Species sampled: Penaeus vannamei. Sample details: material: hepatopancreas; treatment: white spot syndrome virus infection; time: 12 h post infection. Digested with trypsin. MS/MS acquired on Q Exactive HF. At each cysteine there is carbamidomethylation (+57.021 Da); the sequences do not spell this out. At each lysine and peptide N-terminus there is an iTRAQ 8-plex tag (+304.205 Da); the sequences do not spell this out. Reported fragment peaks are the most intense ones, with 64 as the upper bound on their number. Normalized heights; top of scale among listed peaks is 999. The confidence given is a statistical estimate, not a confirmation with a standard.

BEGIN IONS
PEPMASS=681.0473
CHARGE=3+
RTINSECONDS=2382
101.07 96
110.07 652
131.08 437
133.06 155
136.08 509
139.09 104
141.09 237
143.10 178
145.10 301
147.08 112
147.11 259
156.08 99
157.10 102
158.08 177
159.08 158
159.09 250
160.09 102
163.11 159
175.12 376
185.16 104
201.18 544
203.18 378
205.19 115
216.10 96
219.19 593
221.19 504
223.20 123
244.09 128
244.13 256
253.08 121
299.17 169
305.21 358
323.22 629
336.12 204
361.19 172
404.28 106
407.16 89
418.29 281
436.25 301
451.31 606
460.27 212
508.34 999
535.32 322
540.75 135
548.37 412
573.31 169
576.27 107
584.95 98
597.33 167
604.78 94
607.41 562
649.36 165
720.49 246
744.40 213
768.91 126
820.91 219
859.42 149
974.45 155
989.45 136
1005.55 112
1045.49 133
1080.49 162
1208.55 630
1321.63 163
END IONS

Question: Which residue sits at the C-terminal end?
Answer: Lysine (K).

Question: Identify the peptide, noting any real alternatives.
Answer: MVNSNDDAGLLVGK
Posterior probability: 99%
Also possible: none close

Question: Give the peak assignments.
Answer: 244.09 = internal DAG | 305.21 = intact tag | 436.25 = b1 | 451.31 = y1 | 508.34 = y2 | 535.32 = b2 | 607.41 = y3 | 649.36 = b3 | 720.49 = y4 | 1080.49 = b7 | 1208.55 = b9 | 1321.63 = b10

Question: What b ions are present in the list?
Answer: b1, b2, b3, b7, b9 and b10.

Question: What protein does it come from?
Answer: protein-glutamine gamma-glutamyltransferase (A8QL63), residues 275 to 288; the same sequence is also encoded elsewhere (other genes: 1).